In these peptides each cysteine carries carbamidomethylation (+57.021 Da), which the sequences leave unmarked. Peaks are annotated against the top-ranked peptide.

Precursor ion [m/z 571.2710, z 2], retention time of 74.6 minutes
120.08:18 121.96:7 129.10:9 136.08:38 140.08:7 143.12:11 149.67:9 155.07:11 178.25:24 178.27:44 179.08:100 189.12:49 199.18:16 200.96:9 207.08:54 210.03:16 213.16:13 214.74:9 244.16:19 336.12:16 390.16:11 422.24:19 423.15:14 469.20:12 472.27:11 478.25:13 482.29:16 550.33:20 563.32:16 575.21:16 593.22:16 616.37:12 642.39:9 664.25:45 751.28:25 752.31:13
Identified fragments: 189.12: y2, 207.08: b1, 336.12: b2, 423.15: b3, 593.22: b5-H2O, 664.25: b6-H2O, 751.28: b7-H2O, 179.08: a1, 213.16: internal-LV, 136.08: Y immonium
Match: [Carbamyl]-YESSTASALVA (confidence 40%); alternatively anything else (confidence 60%)

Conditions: This one is from Mus musculus. Conditions of this sample: material: kidney; time: adult; extract: 80S ribosome (monosome) proteins. Peptides were generated by digestion with trypsin. Peptides were fragmented with HCD and the spectra were recorded on Orbitrap Fusion Lumos.